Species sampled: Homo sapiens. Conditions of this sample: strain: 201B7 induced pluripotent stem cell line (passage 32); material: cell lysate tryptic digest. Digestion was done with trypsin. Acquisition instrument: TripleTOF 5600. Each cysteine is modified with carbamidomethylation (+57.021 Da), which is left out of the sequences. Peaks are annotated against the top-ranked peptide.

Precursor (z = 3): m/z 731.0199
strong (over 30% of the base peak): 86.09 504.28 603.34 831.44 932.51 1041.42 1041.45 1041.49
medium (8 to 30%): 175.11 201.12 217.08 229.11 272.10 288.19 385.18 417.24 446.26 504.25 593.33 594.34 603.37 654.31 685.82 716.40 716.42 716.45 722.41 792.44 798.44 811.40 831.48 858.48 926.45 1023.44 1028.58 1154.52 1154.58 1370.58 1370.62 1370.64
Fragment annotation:
mz,ion
926.45,b(10)
1041.49,b(11)
Sequence: GGIDNPAITSDQELDDKKM(ox)K
Estimated confidence: low